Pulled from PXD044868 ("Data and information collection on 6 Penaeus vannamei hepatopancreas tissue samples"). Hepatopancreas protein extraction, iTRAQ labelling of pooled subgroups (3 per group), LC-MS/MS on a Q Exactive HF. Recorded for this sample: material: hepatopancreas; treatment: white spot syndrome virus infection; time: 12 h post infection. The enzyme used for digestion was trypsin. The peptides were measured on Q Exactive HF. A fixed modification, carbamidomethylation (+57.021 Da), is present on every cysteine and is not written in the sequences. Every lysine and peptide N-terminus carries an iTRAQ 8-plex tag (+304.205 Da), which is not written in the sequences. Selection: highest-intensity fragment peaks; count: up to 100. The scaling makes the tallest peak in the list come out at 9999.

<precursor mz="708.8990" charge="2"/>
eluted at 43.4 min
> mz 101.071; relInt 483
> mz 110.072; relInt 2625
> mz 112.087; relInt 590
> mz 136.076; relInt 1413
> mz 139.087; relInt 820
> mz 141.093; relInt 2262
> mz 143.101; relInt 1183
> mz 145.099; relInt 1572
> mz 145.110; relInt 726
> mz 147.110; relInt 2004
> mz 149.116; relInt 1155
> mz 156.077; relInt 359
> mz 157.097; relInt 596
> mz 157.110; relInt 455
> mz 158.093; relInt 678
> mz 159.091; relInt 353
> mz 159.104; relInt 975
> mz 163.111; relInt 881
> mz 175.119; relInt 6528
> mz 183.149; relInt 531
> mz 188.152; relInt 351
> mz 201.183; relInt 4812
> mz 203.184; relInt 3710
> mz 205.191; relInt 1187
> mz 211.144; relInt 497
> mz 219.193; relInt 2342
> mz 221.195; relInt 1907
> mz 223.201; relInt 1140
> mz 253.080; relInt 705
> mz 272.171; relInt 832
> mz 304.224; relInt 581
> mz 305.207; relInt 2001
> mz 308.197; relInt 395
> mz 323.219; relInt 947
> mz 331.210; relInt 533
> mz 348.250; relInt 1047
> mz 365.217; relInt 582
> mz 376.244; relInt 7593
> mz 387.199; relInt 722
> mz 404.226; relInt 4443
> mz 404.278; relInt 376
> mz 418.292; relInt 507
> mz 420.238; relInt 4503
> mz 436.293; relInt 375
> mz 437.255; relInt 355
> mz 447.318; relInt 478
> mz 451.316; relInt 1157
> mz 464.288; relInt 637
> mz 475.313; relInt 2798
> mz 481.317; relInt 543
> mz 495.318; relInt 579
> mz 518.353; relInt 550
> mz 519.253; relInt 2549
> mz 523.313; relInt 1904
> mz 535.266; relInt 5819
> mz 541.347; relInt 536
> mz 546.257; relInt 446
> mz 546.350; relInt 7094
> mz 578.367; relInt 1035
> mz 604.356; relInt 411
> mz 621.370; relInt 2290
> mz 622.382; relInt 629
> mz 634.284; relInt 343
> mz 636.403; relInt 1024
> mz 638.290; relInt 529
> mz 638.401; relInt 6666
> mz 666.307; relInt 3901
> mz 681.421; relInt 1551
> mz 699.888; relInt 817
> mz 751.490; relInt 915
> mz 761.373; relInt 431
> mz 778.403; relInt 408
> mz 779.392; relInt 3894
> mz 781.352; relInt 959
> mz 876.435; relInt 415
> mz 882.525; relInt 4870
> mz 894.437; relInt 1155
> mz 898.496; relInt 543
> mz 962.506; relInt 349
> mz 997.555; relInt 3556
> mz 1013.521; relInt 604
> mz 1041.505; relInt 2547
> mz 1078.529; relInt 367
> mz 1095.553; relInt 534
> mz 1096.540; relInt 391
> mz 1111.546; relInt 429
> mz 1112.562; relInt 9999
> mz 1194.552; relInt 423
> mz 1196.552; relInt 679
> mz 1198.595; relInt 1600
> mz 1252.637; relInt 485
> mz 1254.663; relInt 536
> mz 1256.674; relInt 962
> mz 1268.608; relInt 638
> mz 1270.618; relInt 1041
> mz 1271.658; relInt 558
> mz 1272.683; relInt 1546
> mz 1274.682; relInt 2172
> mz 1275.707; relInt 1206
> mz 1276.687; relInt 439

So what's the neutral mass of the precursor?
1415.783 Da, i.e. (m/z − 1.00728) × 2.

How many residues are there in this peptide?
Peptide length = 10 residues.

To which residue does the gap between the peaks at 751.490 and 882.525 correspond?
Spacing 131.035 -> methionine (M), residue mass 131.040.

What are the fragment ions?
y7 2+: 376.244
y6: 638.401
y1: 175.119
b2: 535.266
y8: 882.525
b1: 420.238
b3: 666.307
b4: 779.392
y9: 997.555
y6-NH3: 621.370
y7: 751.490
p-H2O 2+: 699.888
y1-NH3: 158.093
int(PPLGV): 464.288
R-NH3 immonium: 112.087
int(PPLG): 365.217
y5: 541.347
y3: 331.210
y1-H2O: 157.110
b4-H2O: 761.373
b5: 876.435
int(LPP): 308.197

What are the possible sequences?
DDMLPPLGVR
Confidence: very strong, 99%

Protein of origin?
Cysteine--tRNA ligase, cytoplasmic (C7M84_014394, A0A3R7QHD6), residues 597 to 606.

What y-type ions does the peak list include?
y1, y3, y5, y6, y7, y8 and y9.

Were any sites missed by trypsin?
No missed sites.

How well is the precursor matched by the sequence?
The calculated m/z is 708.8947, so the error is +6.0 ppm.